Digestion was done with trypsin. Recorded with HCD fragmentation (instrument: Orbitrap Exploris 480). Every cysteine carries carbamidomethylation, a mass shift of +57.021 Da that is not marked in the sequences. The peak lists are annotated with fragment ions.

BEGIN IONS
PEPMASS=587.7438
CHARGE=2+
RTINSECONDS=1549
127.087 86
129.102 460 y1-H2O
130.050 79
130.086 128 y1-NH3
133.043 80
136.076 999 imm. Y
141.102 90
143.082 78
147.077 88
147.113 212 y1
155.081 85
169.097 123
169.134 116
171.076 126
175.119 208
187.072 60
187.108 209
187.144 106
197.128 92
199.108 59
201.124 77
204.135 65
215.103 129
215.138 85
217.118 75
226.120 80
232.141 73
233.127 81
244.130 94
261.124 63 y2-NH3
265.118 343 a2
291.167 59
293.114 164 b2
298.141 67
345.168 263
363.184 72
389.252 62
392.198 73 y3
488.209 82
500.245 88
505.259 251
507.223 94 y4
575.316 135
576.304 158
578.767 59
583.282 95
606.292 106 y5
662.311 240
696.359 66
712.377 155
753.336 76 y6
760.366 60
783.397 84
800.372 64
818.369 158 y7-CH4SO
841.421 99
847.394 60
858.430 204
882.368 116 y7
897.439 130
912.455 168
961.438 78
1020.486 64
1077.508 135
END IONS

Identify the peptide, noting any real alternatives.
{"YEEM(ox)VDNMK": 0.99}

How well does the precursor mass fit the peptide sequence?
The theoretical m/z is 587.7414, which gives an error of +4.1 ppm.

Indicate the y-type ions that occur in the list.
y1, y3, y4, y5, y6 and y7.